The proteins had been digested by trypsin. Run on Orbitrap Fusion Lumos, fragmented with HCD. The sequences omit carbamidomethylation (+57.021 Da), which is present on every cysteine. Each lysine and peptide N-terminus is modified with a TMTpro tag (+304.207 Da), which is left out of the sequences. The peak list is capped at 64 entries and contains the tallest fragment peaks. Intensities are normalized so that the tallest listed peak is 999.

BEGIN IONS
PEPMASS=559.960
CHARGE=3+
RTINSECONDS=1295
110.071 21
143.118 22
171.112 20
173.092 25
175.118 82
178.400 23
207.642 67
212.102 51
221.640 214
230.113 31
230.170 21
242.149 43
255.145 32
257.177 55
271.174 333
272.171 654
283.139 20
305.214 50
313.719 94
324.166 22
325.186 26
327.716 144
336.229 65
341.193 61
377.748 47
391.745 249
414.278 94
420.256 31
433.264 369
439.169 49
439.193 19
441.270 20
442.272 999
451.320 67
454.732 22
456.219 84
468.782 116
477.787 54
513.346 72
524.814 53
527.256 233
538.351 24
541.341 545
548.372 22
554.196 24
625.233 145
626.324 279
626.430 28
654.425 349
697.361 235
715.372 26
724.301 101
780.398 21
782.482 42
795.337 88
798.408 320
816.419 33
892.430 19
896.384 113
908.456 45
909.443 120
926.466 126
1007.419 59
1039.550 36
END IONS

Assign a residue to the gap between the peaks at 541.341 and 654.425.
The observed gap, 113.084, agrees with the residue mass of leucine or isoleucine (L/I), 113.084.

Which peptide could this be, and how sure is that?
HVLQTAVADS(ph)PR
P(correct): 0.99

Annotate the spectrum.
442.27 b1, 272.17 y2, 541.34 b2, 433.26 b5-H2O++, 654.43 b3, 271.17 b2++, 798.41 y8-H3PO4, 626.32 y6-H3PO4, 391.75 b4++, 697.36 y7-H3PO4, 527.26 y5-H3PO4, 221.64 b1++, 625.23 y5, 327.72 b3++, 926.47 y9-H3PO4, 468.78 b6-H2O++, 896.38 y8, 724.30 y6, 414.28 a1, 795.34 y7, 456.22 y4-H3PO4, 175.12 y1, 513.35 a2, 341.19 y3-H3PO4, 1007.42 y9-NH3, 477.79 b6++, 212.10 int QT-H2O, 305.21 intact tag, 439.17 y3, 242.15 int LQ, 782.48 b4, 1039.55 y10-H3PO4, 255.15 y2-NH3, 230.11 int QT, 626.43 a3, 173.09 int TA, 554.20 y4, 143.12 int AV-CO, 110.07 imm. H, 171.11 int AV

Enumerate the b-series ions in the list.
b1, b2, b3, b4 and b6.

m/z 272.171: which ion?
Identity of m/z 272.171: y2 - the last 2 residues (PR), charge 1+.